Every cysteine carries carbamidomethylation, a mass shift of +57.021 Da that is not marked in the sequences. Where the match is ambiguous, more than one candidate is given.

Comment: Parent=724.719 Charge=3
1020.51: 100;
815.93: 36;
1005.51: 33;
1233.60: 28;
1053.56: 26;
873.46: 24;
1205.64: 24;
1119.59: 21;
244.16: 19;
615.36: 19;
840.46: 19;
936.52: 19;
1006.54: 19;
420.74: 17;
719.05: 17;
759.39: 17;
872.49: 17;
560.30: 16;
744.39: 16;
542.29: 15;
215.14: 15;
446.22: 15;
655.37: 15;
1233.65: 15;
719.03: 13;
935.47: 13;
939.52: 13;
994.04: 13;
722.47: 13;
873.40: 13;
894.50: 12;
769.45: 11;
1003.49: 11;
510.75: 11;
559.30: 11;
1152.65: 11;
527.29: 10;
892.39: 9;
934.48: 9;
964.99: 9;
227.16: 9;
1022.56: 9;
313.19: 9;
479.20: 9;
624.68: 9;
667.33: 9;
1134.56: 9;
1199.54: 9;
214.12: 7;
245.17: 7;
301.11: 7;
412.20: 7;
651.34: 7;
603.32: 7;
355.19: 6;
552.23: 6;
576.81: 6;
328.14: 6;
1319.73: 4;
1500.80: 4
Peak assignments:
mz,ion
244.16,y2 +PK
615.36,y5 +SQR
744.39,y6 +E
1020.51,y8 +FE
510.75,y8++
1119.59,y9 +V
560.30,y9++
1233.60,y10 +N
759.39,y13++ +NAV
815.93,y14++ +I
936.52,y16++ +KI
624.68,y16+++
994.04,y17++ +D
301.11,b3 +NAD
542.29,b5 +KI
655.37,b6 +I
840.46,b8 +NA
420.74,b8++
939.52,b9 +V
1053.56,b10 +N
527.29,b10++
1152.65,b11 +V
576.81,b11++
964.99,b17++
1003.49,y8-NH3
719.05,precursor-NH3+++
313.19,int. VNV
Potential peptides:
1. NADKIINAVNVFEESQRPK, probability 0.99
Theoretical neutral mass: 2171.1335 Da; Matched intensity: 57%; Bond coverage: 11 of 18; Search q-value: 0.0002

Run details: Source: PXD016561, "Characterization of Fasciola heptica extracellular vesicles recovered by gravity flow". The material is from Fasciola hepatica. Recorded for this sample: material: extracellular vesicles from excretory-secretory products; time: adult stage, 5 h culture; extract: gravity flow dialysis isolation. The proteins had been digested by trypsin.